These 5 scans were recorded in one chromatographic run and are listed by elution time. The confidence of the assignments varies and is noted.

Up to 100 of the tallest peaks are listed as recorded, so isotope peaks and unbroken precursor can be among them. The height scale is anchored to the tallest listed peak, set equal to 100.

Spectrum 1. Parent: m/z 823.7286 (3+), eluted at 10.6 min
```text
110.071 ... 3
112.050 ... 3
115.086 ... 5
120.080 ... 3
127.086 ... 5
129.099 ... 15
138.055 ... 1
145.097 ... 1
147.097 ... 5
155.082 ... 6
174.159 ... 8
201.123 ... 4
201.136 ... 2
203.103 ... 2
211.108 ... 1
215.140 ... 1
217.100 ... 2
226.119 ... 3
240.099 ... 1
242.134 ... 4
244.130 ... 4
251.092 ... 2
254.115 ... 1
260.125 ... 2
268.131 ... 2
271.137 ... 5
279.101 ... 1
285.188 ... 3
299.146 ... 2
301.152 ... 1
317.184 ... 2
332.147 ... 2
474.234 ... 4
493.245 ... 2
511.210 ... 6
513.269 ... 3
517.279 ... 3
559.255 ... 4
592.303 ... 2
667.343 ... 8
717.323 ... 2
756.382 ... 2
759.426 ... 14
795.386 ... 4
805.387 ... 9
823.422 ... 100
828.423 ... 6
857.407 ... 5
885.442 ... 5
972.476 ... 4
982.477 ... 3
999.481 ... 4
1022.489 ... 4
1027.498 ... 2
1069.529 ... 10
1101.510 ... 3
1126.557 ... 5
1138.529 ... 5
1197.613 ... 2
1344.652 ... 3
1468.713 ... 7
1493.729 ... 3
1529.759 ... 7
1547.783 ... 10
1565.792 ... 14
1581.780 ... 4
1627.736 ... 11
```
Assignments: no ion series assigned
Best hit: no peptide assigned
Observed mass: 2468.164 Da

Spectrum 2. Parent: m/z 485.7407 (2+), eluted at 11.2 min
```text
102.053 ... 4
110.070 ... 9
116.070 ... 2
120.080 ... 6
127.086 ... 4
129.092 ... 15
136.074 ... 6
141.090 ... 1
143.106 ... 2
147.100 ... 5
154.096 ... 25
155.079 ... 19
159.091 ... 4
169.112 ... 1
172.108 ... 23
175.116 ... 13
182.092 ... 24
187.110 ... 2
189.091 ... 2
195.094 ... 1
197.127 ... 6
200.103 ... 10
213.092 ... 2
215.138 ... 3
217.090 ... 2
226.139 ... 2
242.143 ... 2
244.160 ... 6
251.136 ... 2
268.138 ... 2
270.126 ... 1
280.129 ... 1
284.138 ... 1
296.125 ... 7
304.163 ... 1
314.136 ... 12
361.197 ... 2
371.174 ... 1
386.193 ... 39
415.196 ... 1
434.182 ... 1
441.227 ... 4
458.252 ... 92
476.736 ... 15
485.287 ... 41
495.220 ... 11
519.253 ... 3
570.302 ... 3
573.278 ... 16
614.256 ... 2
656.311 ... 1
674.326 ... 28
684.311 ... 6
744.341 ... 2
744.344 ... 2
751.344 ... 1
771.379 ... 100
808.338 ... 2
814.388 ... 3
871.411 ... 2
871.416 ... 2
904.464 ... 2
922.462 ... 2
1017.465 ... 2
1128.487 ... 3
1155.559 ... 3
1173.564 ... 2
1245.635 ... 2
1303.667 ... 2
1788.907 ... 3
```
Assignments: no ion series assigned
Best hit: not identified
Observed mass: 969.467 Da

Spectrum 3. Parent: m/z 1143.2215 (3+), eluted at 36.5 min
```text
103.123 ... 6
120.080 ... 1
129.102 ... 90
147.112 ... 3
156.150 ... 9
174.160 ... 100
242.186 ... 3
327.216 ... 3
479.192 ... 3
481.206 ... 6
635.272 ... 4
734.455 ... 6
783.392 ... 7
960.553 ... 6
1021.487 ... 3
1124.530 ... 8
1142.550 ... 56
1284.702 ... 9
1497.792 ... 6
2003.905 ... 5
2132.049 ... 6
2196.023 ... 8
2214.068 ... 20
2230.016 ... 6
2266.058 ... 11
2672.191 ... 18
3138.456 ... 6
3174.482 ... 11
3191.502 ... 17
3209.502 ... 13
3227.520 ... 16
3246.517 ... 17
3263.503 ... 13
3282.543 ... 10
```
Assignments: no ion series assigned
Best hit: no reliable match
Observed mass: 3426.643 Da

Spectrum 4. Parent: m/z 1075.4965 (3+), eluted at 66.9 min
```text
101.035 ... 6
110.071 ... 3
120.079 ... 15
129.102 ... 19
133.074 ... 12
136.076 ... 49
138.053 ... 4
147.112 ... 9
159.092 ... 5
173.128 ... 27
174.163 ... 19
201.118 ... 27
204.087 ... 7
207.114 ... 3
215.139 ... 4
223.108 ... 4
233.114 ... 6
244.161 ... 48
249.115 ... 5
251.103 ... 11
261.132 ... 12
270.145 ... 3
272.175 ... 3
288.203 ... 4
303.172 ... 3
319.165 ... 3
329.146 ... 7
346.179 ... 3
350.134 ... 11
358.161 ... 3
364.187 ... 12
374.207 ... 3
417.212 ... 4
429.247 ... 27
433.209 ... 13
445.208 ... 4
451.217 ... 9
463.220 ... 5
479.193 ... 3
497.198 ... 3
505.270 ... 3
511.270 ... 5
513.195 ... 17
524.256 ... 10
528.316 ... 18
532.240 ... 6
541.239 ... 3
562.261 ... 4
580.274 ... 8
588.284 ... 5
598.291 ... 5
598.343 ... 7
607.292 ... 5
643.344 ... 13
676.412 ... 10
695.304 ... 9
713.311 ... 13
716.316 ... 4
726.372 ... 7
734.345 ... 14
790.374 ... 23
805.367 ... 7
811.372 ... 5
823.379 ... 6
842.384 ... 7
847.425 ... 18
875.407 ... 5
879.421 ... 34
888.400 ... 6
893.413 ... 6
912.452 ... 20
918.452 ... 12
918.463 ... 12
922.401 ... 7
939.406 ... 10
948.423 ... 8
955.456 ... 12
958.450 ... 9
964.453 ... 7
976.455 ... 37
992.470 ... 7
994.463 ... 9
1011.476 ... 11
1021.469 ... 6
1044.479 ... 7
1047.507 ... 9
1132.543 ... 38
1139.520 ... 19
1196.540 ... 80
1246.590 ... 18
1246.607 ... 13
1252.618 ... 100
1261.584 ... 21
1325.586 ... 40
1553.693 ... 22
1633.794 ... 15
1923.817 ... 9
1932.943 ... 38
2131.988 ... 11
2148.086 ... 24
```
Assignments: no ion series assigned
Best hit: no confident match
Observed mass: 3223.468 Da
A peptide near this m/z would explain some peaks: SLYSFDLEGYWM(ox)DVGQPK [z=2] - y1 147.11, b3 364.19, y4 429.25, b4 451.22, y5 528.32, b5 598.29, y6 643.34, b6 713.31, y7 790.37, y8 976.46, y9 1139.52, y10 1196.54, y11 1325.59, y13 1553.69

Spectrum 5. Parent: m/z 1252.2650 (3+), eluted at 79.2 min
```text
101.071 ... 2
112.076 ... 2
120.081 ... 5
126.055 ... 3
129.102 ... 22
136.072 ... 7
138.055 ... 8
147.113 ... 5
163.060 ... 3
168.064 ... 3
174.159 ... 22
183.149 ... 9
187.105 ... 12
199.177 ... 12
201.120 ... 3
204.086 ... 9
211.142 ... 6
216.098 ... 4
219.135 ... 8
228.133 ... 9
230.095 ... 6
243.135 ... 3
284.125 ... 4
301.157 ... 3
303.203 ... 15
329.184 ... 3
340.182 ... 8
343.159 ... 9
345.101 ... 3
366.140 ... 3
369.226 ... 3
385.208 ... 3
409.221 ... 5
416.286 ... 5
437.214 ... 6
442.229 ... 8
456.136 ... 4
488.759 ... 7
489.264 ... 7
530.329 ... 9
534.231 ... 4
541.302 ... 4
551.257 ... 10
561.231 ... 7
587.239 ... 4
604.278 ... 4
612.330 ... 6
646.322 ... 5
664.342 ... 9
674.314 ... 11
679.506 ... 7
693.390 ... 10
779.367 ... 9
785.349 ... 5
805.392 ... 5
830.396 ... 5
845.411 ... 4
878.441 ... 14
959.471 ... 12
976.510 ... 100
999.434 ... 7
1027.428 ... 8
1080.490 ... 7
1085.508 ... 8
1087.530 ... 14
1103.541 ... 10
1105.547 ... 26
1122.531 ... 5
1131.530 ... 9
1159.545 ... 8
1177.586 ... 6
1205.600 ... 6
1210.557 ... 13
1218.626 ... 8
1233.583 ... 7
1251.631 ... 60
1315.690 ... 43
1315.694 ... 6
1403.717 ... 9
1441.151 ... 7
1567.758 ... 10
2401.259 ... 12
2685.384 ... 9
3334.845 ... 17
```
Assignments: no ion series assigned
Best hit: unidentified
Observed mass: 3753.773 Da

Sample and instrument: Digested with trypsin.